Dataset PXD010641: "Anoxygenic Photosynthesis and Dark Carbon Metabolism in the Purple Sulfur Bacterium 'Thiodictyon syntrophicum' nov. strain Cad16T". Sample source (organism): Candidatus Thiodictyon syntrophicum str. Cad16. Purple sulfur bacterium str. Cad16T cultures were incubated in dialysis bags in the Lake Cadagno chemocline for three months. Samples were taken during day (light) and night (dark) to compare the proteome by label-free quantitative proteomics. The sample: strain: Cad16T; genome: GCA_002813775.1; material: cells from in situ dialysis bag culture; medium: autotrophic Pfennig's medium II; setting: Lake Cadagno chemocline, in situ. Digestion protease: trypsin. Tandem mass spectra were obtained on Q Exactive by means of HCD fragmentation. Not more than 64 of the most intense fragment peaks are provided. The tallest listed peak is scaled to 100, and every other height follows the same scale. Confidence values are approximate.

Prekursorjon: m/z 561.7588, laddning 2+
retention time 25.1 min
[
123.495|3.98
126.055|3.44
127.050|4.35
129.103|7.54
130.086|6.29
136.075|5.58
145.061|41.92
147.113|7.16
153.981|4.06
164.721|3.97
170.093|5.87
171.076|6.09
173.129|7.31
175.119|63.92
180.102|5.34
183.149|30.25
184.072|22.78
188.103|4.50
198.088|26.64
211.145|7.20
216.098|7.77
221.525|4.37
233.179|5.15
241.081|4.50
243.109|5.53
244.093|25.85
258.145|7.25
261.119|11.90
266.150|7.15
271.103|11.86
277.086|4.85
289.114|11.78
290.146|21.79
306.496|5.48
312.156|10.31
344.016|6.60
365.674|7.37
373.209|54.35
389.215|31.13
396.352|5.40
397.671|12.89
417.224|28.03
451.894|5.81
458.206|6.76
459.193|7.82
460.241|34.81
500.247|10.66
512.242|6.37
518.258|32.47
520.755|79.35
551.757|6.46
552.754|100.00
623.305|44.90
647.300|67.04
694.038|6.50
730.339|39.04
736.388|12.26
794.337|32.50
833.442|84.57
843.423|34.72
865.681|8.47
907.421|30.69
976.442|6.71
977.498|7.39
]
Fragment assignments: y1 (175.119), a2 (188.103), b2-H2O (198.088), b2 (216.098), y2 (290.146), b3-NH3 (312.156), y6-CH4SO^2 (365.674), y3 (389.215), y6^2 (397.671), b4-H2O (458.206), b4-NH3 (459.193), y4-H2O (500.247), y4 (518.258), p-H2O^2 (552.754), y5 (647.300), y6-CH4SO (730.339), y6 (794.337), y7-CH4SO (843.423), y7 (907.421), y8-H2O (976.442)
What it could be:
* QSLM(ox)EEVDR (prob. 99%)
Modified residues: oxidation on M4; Molecular formula: C44H75N13O19S; Calculated monoisotopic mass: 1121.5023 Da; Error: +0.7 ppm; Intensity explained: 45%; Bond coverage: 7 of 8; Taxon: Candidatus Thiodictyon; Order not shown by the fragments: Q1-S2